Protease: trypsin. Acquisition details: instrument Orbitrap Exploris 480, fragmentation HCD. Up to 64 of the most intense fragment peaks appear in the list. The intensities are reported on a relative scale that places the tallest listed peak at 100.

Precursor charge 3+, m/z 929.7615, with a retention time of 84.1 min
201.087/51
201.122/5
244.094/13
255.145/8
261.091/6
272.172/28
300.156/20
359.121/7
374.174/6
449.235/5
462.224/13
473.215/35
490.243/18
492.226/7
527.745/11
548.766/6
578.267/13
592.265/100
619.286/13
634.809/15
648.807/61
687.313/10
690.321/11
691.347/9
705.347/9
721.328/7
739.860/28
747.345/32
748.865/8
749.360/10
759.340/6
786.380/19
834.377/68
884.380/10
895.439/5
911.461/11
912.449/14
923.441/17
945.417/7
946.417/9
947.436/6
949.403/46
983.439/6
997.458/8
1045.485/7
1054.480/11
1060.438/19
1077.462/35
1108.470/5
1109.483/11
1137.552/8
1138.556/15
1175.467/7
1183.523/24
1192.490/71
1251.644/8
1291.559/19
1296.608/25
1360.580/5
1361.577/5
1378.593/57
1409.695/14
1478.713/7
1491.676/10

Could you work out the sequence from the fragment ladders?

Given a precursor m/z of 929.7615 and a charge of 3+, the neutral mass equals 2786.263 Da.

y ladder, read from the C-terminal end, beginning with water plus a proton (19.018):
y2 272.172: +253.154 = tentatively P + R, order unknown
y? 490.243: +218.071 = tentatively A + M(+15.99), or M + S, order unknown
y? 619.286: +129.043 = E
y? 690.321: +71.035 = A
y? 747.345: +57.024 = G
y? 834.377: +87.032 = S
y? 949.403: +115.026 = D
y? 1077.462: +128.059 = Q
y? 1192.490: +115.028 = D
y? 1291.559: +99.069 = V
y? 1378.593: +87.034 = S
y? 1491.676: +113.083 = L/I
The whole peptide (MH+) lies 1295.59 above the last y ion, matching an unassigned stretch

b ions in order from the N-terminus, measured from a proton (1.007):
b2 201.087: +200.080 = tentatively A + E, order unknown
b3 300.156: +99.069 = V
b? 687.313: +387.157 = an unassigned stretch
b? 786.380: +99.067 = V
b? 923.441: +137.061 = H
b? 1054.480: +131.039 = M
b? 1183.523: +129.043 = E
b? 1296.608: +113.085 = L/I
b? 1409.695: +113.087 = L/I

What the steps support is (200.080 Da)V(387.157 Da)VHMELLSVDQDSGAE(218.071 Da)(253.154 Da); they leave the rest open. Each L may be isoleucine.

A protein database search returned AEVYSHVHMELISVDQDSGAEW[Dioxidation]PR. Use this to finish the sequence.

AE accounts for the 200.080 gap (calc. 200.080).
YSH accounts for the 387.157 gap (calc. 387.154).
W[Dioxidation] accounts for the 218.071 gap (calc. 218.069).
PR accounts for the 253.154 gap (calc. 253.154).
Calculated mass 2786.261 Da; observed 2786.263 Da.

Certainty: 0.90
What each peak is: 201.087 = b2; 244.094 = int(DQ); 255.145 = y2-NH3; 261.091 = int(ME); 272.172 = y2; 300.156 = b3; 359.121 = int(DQD); 374.174 = y6^2; 462.224 = b8^2; 473.215 = y3-NH3; 490.243 = y3; 527.745 = b9^2; 592.265 = b10^2; 619.286 = y4; 648.807 = b11^2; 687.313 = b6; 690.321 = y5; 705.347 = b12^2; 739.860 = b13-H2O^2; 747.345 = y6; 748.865 = b13^2; 749.360 = b13^2 M+1; 786.380 = b7; 834.377 = y7; 895.439 = a8; 923.441 = b8; 949.403 = y8; 1054.480 = b9; 1060.438 = y9-NH3; 1077.462 = y9; 1175.467 = y10-NH3; 1183.523 = b10; 1192.490 = y10; 1291.559 = y11; 1296.608 = b11; 1360.580 = y12-H2O; 1361.577 = y12-H2O M+1; 1378.593 = y12; 1409.695 = b12; 1478.713 = b13-H2O; 1491.676 = y13